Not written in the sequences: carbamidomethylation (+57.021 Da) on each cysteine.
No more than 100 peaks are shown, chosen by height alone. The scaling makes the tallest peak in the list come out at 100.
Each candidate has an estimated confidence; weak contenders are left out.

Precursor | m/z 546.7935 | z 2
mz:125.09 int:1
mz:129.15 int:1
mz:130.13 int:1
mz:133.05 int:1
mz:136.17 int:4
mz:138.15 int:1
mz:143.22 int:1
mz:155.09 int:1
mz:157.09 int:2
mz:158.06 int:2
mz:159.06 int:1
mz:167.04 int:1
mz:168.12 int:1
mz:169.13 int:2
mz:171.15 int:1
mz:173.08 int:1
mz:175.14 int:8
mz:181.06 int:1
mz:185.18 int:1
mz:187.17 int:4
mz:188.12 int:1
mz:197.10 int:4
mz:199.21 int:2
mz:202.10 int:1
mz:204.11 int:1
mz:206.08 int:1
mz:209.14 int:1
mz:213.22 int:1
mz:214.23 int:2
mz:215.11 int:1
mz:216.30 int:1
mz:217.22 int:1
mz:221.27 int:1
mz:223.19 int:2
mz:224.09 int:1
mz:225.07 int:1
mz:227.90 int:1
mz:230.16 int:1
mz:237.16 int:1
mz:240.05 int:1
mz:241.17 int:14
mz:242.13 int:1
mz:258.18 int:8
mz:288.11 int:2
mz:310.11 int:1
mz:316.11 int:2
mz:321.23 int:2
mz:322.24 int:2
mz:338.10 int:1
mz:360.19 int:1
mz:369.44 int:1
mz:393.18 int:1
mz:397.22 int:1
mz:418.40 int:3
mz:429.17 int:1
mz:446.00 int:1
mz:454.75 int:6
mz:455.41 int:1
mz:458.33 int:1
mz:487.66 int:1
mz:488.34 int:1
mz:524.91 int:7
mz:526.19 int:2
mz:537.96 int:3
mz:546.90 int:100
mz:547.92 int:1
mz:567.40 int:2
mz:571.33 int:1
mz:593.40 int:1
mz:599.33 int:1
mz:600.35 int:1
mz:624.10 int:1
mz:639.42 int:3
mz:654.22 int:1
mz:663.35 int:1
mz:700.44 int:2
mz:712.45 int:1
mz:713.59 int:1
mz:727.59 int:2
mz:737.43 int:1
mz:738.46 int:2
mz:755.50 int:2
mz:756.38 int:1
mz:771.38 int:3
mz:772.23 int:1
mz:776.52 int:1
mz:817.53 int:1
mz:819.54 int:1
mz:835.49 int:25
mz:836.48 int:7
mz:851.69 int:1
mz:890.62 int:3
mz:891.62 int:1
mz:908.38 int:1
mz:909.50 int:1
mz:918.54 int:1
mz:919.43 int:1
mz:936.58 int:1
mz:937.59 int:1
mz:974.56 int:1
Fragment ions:
m/z 175.14: y1
m/z 458.33: y4
m/z 571.33: y5
m/z 700.44: y6
m/z 771.38: y7
m/z 454.75: y8²⁺
m/z 185.18: b2
m/z 322.24: b3
m/z 393.18: b4
m/z 918.54: b9
m/z 537.96: precursor-H2O²⁺
m/z 772.23: y7 13C
Candidate: AIHAELGPER
Confidence: 0.99
Formula: C47H77N15O15
Share of listed intensity explained: 11%
Bond coverage: 6 of 9
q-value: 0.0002
Source protein: Phosphoglycolate phosphatase, chromosomal (MSMEG_4183, A0QZX4)
Protein positions: 213-222
Organism: Mycolicibacterium smegmatis

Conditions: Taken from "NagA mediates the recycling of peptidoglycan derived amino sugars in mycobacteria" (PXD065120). The sample derives from Mycolicibacterium smegmatis. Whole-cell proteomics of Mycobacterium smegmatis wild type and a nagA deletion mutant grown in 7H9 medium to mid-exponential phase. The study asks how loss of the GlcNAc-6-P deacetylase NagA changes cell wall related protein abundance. Experimental condition: material: whole cells; medium: Middlebrook 7H9; time: mid-exponential phase (OD600 0.8); genotype: nagA deletion mutant. Proteins were cut into peptides with trypsin. Data were collected on Orbitrap Fusion. Fragment tolerance: 0.5 m/z.